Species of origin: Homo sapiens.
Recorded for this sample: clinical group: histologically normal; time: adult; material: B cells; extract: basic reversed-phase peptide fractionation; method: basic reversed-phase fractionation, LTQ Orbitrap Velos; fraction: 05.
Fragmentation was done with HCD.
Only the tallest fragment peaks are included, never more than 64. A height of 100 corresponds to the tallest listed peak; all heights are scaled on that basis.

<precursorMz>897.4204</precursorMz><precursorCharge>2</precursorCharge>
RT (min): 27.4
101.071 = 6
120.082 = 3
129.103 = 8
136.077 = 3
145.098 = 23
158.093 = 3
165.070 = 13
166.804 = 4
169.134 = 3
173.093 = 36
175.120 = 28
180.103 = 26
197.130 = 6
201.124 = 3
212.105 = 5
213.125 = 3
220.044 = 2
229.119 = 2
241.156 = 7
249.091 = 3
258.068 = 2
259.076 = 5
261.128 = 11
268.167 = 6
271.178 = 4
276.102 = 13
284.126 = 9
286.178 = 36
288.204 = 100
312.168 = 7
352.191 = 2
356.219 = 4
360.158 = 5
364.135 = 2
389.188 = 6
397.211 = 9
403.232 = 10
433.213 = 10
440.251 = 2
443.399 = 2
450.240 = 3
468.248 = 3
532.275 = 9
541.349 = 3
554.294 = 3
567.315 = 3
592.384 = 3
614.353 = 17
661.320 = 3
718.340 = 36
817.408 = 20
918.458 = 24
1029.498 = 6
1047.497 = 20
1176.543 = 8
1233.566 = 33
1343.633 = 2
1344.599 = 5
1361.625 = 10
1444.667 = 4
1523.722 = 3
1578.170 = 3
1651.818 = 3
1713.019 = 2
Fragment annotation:
101.071 → imm. Q
145.098 → a2
158.093 → y1-NH3
173.093 → b2
175.120 → y1
201.124 → internal TV
229.119 → internal DI
261.128 → internal LM(ox)
268.167 → b3-H2O
271.178 → y2-NH3
276.102 → internal M(ox)Q
286.178 → b3
288.204 → y2
389.188 → internal LM(ox)Q
403.232 → y3
433.213 → b4
532.275 → y4
554.294 → b6-CH4SO
661.320 → y5
718.340 → y6
817.408 → y7
918.458 → y8
1029.498 → y9-H2O
1047.497 → y9
1176.543 → y10
1233.566 → y11
1344.599 → y12-NH3
1361.625 → y12
1444.667 → y13-CH4SO
Rank 1: TALM(ox)QGEETVGEEDIR
Estimated confidence: 99%
Lower-ranked matches: none
Modified residues: oxidation on M4; Protein: Interferon-induced GTP-binding protein Mx1 (MX1, P20591); Species: Homo sapiens